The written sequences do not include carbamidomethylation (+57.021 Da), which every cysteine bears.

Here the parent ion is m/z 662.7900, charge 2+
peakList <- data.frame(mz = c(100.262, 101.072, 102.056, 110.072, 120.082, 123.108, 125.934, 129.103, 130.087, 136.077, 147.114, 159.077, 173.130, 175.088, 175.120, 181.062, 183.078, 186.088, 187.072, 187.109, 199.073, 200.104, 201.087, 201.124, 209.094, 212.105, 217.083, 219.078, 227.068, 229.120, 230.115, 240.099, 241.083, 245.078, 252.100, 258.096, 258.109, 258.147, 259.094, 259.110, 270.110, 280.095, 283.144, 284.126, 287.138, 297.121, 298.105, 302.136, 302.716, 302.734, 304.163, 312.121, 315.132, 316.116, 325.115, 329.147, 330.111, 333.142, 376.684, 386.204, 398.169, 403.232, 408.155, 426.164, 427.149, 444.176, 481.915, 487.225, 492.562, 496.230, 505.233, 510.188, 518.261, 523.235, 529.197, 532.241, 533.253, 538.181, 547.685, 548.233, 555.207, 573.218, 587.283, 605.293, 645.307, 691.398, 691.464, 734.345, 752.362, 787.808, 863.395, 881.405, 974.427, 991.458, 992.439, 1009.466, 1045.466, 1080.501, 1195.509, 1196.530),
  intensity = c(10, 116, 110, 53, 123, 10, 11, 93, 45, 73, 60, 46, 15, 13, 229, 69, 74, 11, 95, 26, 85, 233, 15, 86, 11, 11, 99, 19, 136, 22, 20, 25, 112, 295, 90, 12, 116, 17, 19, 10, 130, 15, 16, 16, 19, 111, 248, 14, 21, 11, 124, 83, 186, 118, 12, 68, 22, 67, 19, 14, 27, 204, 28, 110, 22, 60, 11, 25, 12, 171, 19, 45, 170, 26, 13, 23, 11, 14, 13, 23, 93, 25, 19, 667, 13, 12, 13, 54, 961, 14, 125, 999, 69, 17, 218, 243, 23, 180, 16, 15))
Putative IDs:
- EDAQEFSDVER [high, 99%]
Mods: none
Calculated monoisotopic mass: 1323.5579 Da
Precursor mass error: +5.7 ppm
Share of listed intensity explained: 79%
Bond coverage: 9 of 10
Residues whose order the peaks leave open: E1-D2
Ions assigned: [(101.072, "imm Q"), (102.056, "a1"), (120.082, "imm F"), (159.077, "DA-CO internal"), (175.120, "y1"), (187.072, "DA internal"), (200.104, "AQ internal"), (201.124, "VE-CO internal"), (217.083, "a2"), (227.068, "b2-H2O"), (229.120, "VE internal"), (230.115, "QE-CO internal"), (240.099, "QE-H2O internal"), (245.078, "b2"), (258.109, "QE internal"), (284.126, "SDV-H2O internal"), (287.138, "y2-NH3"), (298.105, "b3-H2O"), (302.136, "SDV internal"), (304.163, "y2"), (315.132, "DAQ internal"), (316.116, "b3"), (329.147, "AQE internal"), (376.684, "y6^2"), (386.204, "y3-NH3"), (403.232, "y3"), (426.164, "b4-H2O"), (427.149, "b4-NH3"), (444.176, "b4"), (496.230, "y8-H2O^2"), (505.233, "y8^2"), (518.261, "y4"), (532.241, "y9-NH3^2"), (555.207, "b5-H2O"), (573.218, "b5"), (587.283, "y5-H2O"), (605.293, "y5"), (734.345, "y6-H2O"), (752.362, "y6"), (863.395, "y7-H2O"), (881.405, "y7"), (991.458, "y8-H2O"), (992.439, "y8-NH3"), (1009.466, "y8"), (1080.501, "y9")]

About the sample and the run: Organism(s): Homo sapiens. Dissociation method: HCD.